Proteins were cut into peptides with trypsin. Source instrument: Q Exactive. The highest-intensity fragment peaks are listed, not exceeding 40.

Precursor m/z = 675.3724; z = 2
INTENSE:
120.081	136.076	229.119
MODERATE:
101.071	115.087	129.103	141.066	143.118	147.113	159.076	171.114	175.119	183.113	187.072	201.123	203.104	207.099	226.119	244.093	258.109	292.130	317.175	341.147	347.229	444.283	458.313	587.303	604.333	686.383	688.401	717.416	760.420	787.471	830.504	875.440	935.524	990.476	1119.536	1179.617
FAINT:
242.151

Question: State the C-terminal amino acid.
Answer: Lysine [K].

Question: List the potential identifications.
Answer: LDAGYLIQETVK
Confidence in the match: 99%
Next best: none found

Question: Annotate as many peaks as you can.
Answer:
imm Y	136.08
b2	229.12
y6	717.42
a2	201.12
y1	147.11
internal-DAG	244.09
y1-H2O	129.10
y3	347.23
y5	604.33
y7	830.50
internal-AGY	292.13
imm Q	101.07
y5-NH3	587.30

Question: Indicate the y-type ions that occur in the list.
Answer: y1, y3, y5, y6 and y7.